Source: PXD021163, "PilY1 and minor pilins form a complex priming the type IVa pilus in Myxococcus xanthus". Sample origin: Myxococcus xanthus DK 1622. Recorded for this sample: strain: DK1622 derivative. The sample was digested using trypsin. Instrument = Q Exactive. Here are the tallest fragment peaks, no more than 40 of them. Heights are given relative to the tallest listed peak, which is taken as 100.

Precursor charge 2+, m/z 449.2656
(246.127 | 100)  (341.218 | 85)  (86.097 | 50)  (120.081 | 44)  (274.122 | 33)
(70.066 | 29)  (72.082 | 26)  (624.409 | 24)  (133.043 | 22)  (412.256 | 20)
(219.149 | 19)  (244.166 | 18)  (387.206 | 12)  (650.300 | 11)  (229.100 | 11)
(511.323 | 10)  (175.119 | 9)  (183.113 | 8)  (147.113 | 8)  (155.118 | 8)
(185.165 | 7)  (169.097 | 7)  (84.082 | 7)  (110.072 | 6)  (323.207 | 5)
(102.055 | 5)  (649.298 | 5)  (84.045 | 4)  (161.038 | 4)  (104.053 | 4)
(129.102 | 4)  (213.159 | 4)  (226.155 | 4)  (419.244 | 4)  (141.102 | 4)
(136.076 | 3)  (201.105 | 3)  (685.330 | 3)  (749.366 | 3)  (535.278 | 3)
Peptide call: C[Carbamidomethyl]LIVAPPK
P(correct): 99%
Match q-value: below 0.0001
Protein match: Transcription termination factor Rho (rho, Q1D0P8)
Peaks accounted for: imm P at 70.07, imm V at 72.08, imm K-NH3 at 84.08, imm L/I at 86.10, y1-H2O at 129.10, a1 at 133.04, int(AP-CO) at 141.10, y1 at 147.11, int(AP) at 169.10, int(IV-CO) at 185.17, int(IV) at 213.16, y2-H2O at 226.16, y2 at 244.17, a2 at 246.13, b2 at 274.12, y3-H2O at 323.21, y3 at 341.22, b3 at 387.21, y4 at 412.26, y5 at 511.32, y6 at 624.41